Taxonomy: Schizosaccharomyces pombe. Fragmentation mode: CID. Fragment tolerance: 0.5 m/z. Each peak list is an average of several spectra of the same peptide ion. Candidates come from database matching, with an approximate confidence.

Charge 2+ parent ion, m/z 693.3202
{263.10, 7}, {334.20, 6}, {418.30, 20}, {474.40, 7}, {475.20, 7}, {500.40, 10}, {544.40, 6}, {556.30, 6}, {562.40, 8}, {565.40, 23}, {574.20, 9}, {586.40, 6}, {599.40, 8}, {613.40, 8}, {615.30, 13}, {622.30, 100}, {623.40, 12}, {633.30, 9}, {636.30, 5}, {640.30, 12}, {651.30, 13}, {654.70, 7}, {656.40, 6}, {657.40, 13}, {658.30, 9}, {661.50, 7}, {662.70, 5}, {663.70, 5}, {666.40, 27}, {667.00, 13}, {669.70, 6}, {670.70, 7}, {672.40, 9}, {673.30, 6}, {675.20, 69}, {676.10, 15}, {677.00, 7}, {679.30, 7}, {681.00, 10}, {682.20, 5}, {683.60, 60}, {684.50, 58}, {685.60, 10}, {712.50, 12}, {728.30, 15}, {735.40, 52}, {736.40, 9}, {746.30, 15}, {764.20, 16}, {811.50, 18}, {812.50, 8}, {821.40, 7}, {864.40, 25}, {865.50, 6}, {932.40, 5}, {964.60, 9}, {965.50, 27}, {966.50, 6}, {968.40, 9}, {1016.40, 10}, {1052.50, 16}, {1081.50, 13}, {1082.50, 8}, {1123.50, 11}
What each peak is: 263.10 -> b2; 334.20 -> b3; 418.30 -> y3; 562.40 -> y10++; 565.40 -> y4; 622.30 -> y5; 623.40 -> y5 isotope; 633.30 -> b6-H2O; 651.30 -> b6; 735.40 -> y6; 736.40 -> y6 isotope; 746.30 -> b7-H2O; 821.40 -> b8; 864.40 -> y7; 865.50 -> y7 isotope; 965.50 -> y8; 966.50 -> y8 isotope; 968.40 -> b9; 1052.50 -> y9; 1082.50 -> b10; 1123.50 -> y10
Best hit: FDASTELGFNER
Posterior probability: 99%
PTMs: none | Elemental formula: C60H88N16O22 | Calculated monoisotopic mass: 1384.6259 Da | Intensity explained: 41% | Cleavages seen: 9 of 11 | Protein match: Glucosidase 2 subunit alpha (gls2, Q9US55) | Location: 127-138 | Protein's organism: Schizosaccharomyces pombe